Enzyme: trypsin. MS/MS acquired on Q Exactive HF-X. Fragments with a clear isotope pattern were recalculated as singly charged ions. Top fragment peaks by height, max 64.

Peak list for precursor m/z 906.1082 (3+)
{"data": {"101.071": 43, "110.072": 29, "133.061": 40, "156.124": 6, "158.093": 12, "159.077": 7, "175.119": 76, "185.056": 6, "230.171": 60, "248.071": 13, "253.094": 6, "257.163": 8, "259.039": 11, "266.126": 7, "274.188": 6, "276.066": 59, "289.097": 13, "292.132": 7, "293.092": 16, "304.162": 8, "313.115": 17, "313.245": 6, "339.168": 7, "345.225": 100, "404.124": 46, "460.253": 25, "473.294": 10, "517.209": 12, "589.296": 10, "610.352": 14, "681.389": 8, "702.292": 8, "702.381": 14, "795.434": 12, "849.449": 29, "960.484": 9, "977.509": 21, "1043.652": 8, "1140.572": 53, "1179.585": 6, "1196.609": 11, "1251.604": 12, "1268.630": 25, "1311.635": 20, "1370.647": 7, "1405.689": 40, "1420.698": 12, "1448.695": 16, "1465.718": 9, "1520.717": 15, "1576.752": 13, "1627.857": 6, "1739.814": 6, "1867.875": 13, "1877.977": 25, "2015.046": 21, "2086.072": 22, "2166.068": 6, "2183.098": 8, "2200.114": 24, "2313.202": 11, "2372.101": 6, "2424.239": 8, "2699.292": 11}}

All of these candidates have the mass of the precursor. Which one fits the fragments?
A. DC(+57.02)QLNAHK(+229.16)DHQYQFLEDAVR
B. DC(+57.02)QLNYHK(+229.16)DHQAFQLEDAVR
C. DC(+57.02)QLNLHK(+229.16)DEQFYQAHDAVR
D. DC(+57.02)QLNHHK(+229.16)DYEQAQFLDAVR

A; DC(+57.02)QLNAHK(+229.16)DHQYQFLEDAVR. b and y ion matches: 28 for A, 15 for B, 11 for C and 11 for D.

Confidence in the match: confident
Annotation:
345.225 → y3
175.119 → y1
230.171 → whole tag
276.066 → b2
1140.572 → y9
404.124 → b3
101.071 → Imm-Q
1405.689 → y11
110.072 → Imm-H
849.449 → y7
1877.977 → y13
1268.630 → y10
460.253 → y4
2200.114 → y16
2086.072 → y15
2015.046 → y14
977.509 → y8
1311.635 → b9
1448.695 → b10
1520.717 → y12
610.352 → internal HK(+229.16)D
702.381 → y6
1576.752 → b11
289.097 → internal C(+57.02)Q
248.071 → a2
1867.875 → b13
1420.698 → a10
1251.604 → y10-NH3
517.209 → b4
158.093 → y1-NH3
1196.609 → b8
2313.202 → y17
473.294 → internal K(+229.16)D
589.296 → y5
960.484 → y8-NH3
257.163 → y2-NH3
702.292 → b6
681.389 → internal AHK(+229.16)D
2183.098 → y16-NH3
2424.239 → y18-NH3
266.126 → internal HQ
292.132 → internal QY
274.188 → y2
253.094 → internal DH
1739.814 → b12
1179.585 → b8-NH3
2372.101 → b17